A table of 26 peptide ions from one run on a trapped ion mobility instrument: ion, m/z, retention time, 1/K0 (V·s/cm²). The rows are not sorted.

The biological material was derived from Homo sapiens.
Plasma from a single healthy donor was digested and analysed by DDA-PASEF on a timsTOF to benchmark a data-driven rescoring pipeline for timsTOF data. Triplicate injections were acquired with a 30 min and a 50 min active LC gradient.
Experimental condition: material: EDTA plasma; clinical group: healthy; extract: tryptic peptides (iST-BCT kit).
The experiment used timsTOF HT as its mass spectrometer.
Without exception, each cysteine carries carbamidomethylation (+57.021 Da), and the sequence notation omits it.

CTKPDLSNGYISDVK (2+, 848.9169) RT 19.2 min; 1/K0 = 1.079
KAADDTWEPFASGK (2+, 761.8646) RT 21.7 min; 1/K0 = 0.988
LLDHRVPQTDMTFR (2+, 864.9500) RT 20.4 min; 1/K0 = 1.103
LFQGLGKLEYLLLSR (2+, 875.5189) RT 32.5 min; 1/K0 = 1.207
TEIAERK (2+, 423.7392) RT 7.2 min; 1/K0 = 0.762
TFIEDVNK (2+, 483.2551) RT 18.4 min; 1/K0 = 0.857
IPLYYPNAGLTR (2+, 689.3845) RT 26.5 min; 1/K0 = 0.987
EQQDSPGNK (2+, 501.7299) RT 1.0 min; 1/K0 = 0.800
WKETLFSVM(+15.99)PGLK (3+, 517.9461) RT 26.8 min; 1/K0 = 0.767
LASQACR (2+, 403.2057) RT 7.4 min; 1/K0 = 0.744
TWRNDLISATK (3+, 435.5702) RT 19.8 min; 1/K0 = 0.754
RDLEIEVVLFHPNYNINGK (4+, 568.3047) RT 29.9 min; 1/K0 = 0.877
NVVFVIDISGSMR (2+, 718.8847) RT 31.7 min; 1/K0 = 0.967
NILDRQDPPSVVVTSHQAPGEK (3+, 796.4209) RT 20.3 min; 1/K0 = 0.964
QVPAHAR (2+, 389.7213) RT 6.1 min; 1/K0 = 0.735
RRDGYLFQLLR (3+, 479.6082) RT 26.8 min; 1/K0 = 0.765
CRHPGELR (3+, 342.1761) RT 7.3 min; 1/K0 = 0.717
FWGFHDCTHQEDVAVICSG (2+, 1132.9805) RT 27.0 min; 1/K0 = 1.199
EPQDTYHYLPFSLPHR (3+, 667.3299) RT 26.9 min; 1/K0 = 0.910
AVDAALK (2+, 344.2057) RT 12.3 min; 1/K0 = 0.695
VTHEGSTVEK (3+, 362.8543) RT 6.9 min; 1/K0 = 0.713
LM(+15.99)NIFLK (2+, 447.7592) RT 25.0 min; 1/K0 = 0.790
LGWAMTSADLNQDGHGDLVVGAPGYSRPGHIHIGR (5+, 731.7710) RT 26.3 min; 1/K0 = 0.976
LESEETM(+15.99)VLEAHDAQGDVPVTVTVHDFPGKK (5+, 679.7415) RT 24.4 min; 1/K0 = 0.880
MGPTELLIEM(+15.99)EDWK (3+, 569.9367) RT 30.7 min; 1/K0 = 0.821
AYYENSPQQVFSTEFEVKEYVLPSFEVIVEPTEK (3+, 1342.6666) RT 32.7 min; 1/K0 = 1.188